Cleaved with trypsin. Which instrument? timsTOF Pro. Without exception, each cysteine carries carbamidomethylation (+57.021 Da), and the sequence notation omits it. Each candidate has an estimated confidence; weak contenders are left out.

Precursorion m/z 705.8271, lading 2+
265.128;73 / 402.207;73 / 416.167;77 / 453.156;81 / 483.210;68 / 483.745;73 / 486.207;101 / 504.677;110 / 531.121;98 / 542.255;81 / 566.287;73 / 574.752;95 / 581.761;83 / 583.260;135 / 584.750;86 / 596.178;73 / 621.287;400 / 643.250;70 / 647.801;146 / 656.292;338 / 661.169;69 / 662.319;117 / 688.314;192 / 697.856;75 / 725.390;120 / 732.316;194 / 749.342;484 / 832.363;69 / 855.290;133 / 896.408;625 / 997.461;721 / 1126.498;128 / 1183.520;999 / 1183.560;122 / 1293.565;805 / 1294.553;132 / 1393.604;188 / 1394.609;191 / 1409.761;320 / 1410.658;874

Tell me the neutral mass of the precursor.
Evaluating 2 × (m/z − 1.00728) gives 1409.640 Da.

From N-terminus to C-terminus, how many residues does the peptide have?
12 residues.

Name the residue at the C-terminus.
R, arginine.

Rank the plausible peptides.
VQGETFQSTEER (prob. 0.99)

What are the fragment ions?
y10 (1183.52) | y11-H2O (1293.57) | y8 (997.46) | y7 (896.41) | y6 (749.34) | y5 (621.29) | y11++ (656.29) | y6-NH3 (732.32) | y10-H2O++ (583.26) | y11-NH3 (1294.55) | y9 (1126.50) | b6 (662.32)